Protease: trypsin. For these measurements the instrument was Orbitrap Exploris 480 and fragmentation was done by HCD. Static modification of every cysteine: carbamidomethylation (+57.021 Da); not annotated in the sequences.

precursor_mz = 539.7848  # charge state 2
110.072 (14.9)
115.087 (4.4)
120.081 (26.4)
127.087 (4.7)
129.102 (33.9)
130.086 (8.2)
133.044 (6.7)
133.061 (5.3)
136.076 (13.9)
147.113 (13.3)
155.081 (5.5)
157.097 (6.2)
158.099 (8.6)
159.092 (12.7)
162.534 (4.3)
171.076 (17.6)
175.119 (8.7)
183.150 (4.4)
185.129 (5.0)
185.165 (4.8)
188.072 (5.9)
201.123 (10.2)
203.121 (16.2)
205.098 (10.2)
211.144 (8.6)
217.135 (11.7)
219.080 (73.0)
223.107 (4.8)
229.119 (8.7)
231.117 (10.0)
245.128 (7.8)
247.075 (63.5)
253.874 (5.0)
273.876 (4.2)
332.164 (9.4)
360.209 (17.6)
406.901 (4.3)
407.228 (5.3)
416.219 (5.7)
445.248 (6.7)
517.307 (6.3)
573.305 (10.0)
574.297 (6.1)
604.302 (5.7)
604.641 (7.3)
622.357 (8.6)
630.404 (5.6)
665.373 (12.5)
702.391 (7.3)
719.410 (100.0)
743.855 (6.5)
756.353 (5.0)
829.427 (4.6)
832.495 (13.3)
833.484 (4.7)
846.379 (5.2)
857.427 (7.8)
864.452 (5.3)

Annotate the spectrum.
147.113	y(1) +K
622.357	y(5)
719.410	y(6) +P
360.209	y(6)(2+)
832.495	y(7) +L
247.075	b(2) +DM
129.102	y(1)-18
130.086	y(1)-17
219.080	a(2)
332.164	a(3)
183.150	int LP-28
211.144	int LP
445.248	int LPSF
573.305	int PSFLQ
120.081	imm. F

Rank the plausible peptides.
DMLPSFLQK
Estimated confidence: fairly confident

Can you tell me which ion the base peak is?
What appears at m/z 719.410 is y(6), namely the last 6 residues (PSFLQK), charge 1+.

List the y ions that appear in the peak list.
y1, y5, y6 and y7.